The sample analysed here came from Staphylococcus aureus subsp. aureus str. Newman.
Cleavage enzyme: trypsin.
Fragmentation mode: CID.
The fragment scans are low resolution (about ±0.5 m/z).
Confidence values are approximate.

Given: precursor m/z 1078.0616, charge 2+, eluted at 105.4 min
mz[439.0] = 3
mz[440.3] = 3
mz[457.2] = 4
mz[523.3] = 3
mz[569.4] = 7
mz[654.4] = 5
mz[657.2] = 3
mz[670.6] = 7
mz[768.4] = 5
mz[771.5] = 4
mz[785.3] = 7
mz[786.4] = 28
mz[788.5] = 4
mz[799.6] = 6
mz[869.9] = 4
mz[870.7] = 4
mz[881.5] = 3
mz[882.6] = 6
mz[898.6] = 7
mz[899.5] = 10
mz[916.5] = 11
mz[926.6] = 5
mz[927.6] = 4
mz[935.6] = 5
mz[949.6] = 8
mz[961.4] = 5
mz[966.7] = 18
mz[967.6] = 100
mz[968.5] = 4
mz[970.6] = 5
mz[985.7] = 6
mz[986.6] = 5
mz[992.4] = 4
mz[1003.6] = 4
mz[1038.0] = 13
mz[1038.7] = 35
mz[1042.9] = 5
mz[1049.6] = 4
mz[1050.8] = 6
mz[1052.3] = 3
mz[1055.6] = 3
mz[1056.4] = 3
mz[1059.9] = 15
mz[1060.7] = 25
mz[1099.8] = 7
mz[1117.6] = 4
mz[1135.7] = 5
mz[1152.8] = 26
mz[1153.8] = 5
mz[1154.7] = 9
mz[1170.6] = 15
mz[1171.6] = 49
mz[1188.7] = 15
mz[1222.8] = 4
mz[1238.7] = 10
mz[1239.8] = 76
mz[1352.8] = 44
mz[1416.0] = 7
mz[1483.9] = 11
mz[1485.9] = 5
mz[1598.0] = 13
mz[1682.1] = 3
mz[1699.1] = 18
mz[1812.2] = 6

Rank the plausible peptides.
QSQITNMLSNAPAETSTLIK[+8.0142]
Reliability: almost certain

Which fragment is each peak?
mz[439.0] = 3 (n/a)
mz[440.3] = 3 (b_4-NH3)
mz[457.2] = 4 (b_4)
mz[523.3] = 3 (n/a)
mz[569.4] = 7 (y_5)
mz[654.4] = 5 (b_6-H2O)
mz[657.2] = 3 (n/a)
mz[670.6] = 7 (y_6)
mz[768.4] = 5 (n/a)
mz[771.5] = 4 (n/a)
mz[785.3] = 7 (b_7-H2O)
mz[786.4] = 28 (b_7-NH3)
mz[788.5] = 4 (n/a)
mz[799.6] = 6 (y_7)
mz[869.9] = 4 (n/a)
mz[870.7] = 4 (n/a)
mz[881.5] = 3 (n/a)
mz[882.6] = 6 (n/a)
mz[898.6] = 7 (b_8-H2O)
mz[899.5] = 10 (b_8-NH3)
mz[916.5] = 11 (b_8)
mz[926.6] = 5 (n/a)
mz[927.6] = 4 (n/a)
mz[935.6] = 5 (n/a)
mz[949.6] = 8 (y_9-H2O)
mz[961.4] = 5 (n/a)
mz[966.7] = 18 (n/a)
mz[967.6] = 100 (y_9)
mz[968.5] = 4 (y_9 iso1)
mz[970.6] = 5 (y_18^2+)
mz[985.7] = 6 (b_9-H2O)
mz[986.6] = 5 (n/a)
mz[992.4] = 4 (n/a)
mz[1003.6] = 4 (b_9)
mz[1038.0] = 13 (n/a)
mz[1038.7] = 35 (y_10)
mz[1042.9] = 5 (n/a)
mz[1049.6] = 4 (n/a)
mz[1050.8] = 6 (n/a)
mz[1052.3] = 3 (n/a)
mz[1055.6] = 3 (n/a)
mz[1056.4] = 3 (n/a)
mz[1059.9] = 15 (n/a)
mz[1060.7] = 25 (n/a)
mz[1099.8] = 7 (b_10-H2O)
mz[1117.6] = 4 (b_10)
mz[1135.7] = 5 (y_11-NH3)
mz[1152.8] = 26 (y_11)
mz[1153.8] = 5 (y_11 iso1)
mz[1154.7] = 9 (n/a)
mz[1170.6] = 15 (b_11-H2O)
mz[1171.6] = 49 (b_11-NH3)
mz[1188.7] = 15 (b_11)
mz[1222.8] = 4 (y_12-NH3)
mz[1238.7] = 10 (n/a)
mz[1239.8] = 76 (y_12)
mz[1352.8] = 44 (y_13)
mz[1416.0] = 7 (n/a)
mz[1483.9] = 11 (y_14)
mz[1485.9] = 5 (b_14)
mz[1598.0] = 13 (y_15)
mz[1682.1] = 3 (y_16-NH3)
mz[1699.1] = 18 (y_16)
mz[1812.2] = 6 (y_17)

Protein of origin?
Ribonuclease BN (NWMN_1821, A0A0H3K978), residues 119 to 138.

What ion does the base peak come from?
m/z 967.6 is assigned as y_9, that is, the last 9 residues (PAETSTLIK), charge 1+.